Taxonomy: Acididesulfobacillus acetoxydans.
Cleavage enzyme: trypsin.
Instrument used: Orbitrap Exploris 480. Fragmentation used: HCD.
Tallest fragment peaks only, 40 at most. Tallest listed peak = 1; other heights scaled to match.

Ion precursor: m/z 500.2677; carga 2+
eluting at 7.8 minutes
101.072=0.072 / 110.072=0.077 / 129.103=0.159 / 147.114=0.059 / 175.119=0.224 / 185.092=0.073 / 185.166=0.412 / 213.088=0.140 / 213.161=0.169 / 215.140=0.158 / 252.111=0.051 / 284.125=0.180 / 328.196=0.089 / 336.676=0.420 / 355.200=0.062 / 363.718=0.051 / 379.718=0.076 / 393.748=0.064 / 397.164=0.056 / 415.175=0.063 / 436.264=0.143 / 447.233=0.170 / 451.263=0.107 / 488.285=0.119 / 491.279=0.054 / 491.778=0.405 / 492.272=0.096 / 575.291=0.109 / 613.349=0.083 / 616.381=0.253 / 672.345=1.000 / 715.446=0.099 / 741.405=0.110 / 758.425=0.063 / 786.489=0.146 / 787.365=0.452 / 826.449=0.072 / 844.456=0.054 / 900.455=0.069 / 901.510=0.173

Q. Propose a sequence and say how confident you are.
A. VLDPQSANR
Certainty: almost certain, 99%
Competing matches: none

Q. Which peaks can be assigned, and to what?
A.
y1	175.119
y4	447.233
y5	575.291
y6	672.345
y6++	336.676
y7	787.365
y8	900.455
b2	213.161
a2	185.166
internal DP-CO	185.092
internal DP	213.088
Imm-Q	101.072

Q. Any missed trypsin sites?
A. None present.